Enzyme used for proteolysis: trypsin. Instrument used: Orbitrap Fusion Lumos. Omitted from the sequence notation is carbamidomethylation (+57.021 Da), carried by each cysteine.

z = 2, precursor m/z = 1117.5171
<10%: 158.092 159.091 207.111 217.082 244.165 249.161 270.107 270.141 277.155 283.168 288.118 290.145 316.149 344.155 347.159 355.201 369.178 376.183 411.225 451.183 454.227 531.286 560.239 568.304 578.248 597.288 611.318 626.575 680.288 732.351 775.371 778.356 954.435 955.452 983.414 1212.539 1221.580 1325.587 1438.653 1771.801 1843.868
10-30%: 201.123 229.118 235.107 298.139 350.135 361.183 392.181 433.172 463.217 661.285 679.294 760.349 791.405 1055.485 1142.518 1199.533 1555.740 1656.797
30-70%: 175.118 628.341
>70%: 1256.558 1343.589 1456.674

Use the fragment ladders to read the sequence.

The neutral mass is 2233.020 Da for the 2+ precursor at m/z 1117.5171.

Starting from water plus a proton (19.018), the y series reads from the C-terminus:
y1 175.118: +156.100 = R
y2 290.145: +115.027 = D
y ion 954.435: +664.290 = a gap (residues unknown)
y ion 1055.485: +101.050 = T
y ion 1142.518: +87.033 = S
y ion 1199.533: +57.015 = G
y ion 1256.558: +57.025 = G
y ion 1343.589: +87.031 = S
y ion 1456.674: +113.085 = L/I
y ion 1555.740: +99.066 = V
y ion 1656.797: +101.057 = T
From the last y ion to the intact peptide (MH+): 577.23 = a gap (residues unknown)

b ions read from the N-terminal end; the starting point is a proton (1.007):
b2 229.118: +228.111 = a gap, perhaps D + L/I, or E + V, or M + P
b3 392.181: +163.063 = Y
b4 463.217: +71.036 = A
b5 578.248: +115.031 = perhaps D
b6 679.294: +101.046 = T
b7 778.356: +99.062 = V

These steps get as far as <228.111>YA<115.031>TVLSGGST<664.290>DR, leaving the gaps open. Any L could be I.

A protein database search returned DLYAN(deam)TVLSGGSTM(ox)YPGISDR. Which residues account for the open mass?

228.111: DL, 228.111 by calculation
115.031: N(deam), 115.027 by calculation
664.290: M(ox)YPGIS, 664.289 by calculation
Total: 2233.021 Da calculated, 2233.020 Da from the precursor.

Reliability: 95%
Next best: DLYAN(deam)TVLSGGSTMYP(ox)GISDR, 5%
Peak annotations for the first candidate: y1 +R (175.118); y2 +D (290.145); y8 (954.435); y9 +T (1055.485); y10 +S (1142.518); y11 +G (1199.533); y12 +G (1256.558); y13 +S (1343.589); y14 +L (1456.674); y15 +V (1555.740); y16 +T (1656.797); y17 +N(deam) (1771.801); b2 +DL (229.118); b3 +Y (392.181); b4 +A (463.217); b5 +N(deam) (578.248); b6 +T (679.294); b7 +V (778.356); y1-NH3 (158.092); y13-H2O (1325.587); y14-H2O (1438.653); b5-H2O (560.239); b6-H2O (661.285); b7-H2O (760.349); a2 (201.123); int(YA-CO) (207.111); int(N(deam)T) (217.082); int(YA) (235.107); int(LY-CO) (249.161); int(AN(deam)T-H2O) (270.107); int(LY) (277.155); int(AN(deam)T) (288.118); int(N(deam)TV-H2O) (298.139); int(N(deam)TV) (316.149); int(YAN(deam)) (350.135); int(YAN(deam)T) (451.183)